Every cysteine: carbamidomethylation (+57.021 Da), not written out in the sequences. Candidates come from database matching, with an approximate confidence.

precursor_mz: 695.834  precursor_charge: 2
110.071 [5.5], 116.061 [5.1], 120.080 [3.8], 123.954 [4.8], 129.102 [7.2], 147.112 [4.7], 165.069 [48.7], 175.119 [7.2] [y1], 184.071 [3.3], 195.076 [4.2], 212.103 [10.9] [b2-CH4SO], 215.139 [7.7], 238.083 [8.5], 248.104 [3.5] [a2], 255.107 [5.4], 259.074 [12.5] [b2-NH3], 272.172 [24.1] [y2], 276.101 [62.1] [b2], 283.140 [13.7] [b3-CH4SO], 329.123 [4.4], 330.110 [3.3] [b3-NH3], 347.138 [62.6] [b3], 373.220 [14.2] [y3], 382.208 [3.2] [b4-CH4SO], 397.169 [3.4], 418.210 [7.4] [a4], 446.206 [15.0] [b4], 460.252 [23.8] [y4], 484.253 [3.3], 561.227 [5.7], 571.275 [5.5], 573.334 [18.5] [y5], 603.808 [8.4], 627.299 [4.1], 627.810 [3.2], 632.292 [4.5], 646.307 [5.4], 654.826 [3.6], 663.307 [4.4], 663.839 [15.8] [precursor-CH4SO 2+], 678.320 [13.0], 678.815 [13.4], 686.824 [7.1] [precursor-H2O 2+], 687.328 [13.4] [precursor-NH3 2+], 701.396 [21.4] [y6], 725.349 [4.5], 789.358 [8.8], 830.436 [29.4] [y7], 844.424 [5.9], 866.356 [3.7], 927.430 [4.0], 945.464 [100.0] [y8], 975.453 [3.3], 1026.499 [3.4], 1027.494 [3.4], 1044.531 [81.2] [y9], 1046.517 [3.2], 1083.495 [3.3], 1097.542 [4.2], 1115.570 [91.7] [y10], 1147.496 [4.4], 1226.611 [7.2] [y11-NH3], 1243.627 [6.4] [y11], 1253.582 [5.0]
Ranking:
1) M[Oxidation]QAVDEQLSTPR	0.99
PTMs: oxidation on M1 | Theoretical neutral mass: 1389.6558 Da | Bonds covered: 11 of 11 | Precursor neutral mass: 1389.653 Da

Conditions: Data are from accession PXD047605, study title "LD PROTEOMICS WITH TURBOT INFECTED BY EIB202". The sample analysed here came from Scophthalmus maximus. The sample: material: liver lipid droplets; time: 48 hours post-injection; treatment: PBS injection (control). Digestion: trypsin. Precursors were fragmented using HCD; instrument: Q Exactive HF.